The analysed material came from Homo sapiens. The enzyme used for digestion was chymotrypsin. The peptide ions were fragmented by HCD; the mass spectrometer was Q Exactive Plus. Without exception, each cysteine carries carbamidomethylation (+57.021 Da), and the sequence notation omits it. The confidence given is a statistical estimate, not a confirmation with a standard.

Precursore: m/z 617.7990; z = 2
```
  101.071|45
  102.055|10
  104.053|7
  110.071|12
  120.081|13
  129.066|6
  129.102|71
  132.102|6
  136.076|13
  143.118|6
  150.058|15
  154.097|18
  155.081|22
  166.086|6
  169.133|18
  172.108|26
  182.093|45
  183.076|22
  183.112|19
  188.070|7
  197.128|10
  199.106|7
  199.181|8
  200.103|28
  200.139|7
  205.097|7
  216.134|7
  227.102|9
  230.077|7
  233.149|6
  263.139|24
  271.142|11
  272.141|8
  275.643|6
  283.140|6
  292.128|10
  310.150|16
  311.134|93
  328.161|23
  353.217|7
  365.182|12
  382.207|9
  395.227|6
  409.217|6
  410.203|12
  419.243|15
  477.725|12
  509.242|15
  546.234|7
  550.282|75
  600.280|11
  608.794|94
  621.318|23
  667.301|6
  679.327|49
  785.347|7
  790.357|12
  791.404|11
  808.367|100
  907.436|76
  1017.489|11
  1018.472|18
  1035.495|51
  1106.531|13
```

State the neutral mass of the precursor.
1233.583 Da, from (m/z − 1.00728) × 2.

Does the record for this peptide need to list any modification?
The answer is no.

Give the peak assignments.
{"150.058": "y1 +M", "263.139": "y2 +L", "419.243": "y3 +R", "550.282": "y4 +M", "679.327": "y5 +E", "808.367": "y6 +E", "907.436": "y7 +V", "1035.495": "y8 +Q", "1106.531": "y9 +A", "200.103": "b2 +QA", "328.161": "b3 +Q", "790.357": "y6-H2O", "1017.489": "y8-H2O", "1018.472": "y8-NH3", "509.242": "y8-H2O 2+", "182.093": "b2-H2O", "183.076": "b2-NH3", "310.150": "b3-H2O", "311.134": "b3-NH3", "409.217": "b4-H2O", "410.203": "b4-NH3", "667.301": "b6-H2O", "477.725": "b8-H2O 2+", "101.071": "a1", "172.108": "a2", "608.794": "parent-H2O 2+", "546.234": "EEMR internal", "102.055": "immonium E", "104.053": "immonium M"}

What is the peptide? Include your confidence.
QAQVEEMRLM - confident

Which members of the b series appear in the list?
b2 and b3.

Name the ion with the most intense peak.
The peak at m/z 808.367 comes from y6, that is, the last 6 residues (EEMRLM), charge 1+.

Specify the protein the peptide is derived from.
Citron Rho-interacting kinase (CIT, O14578), residues 558 to 567.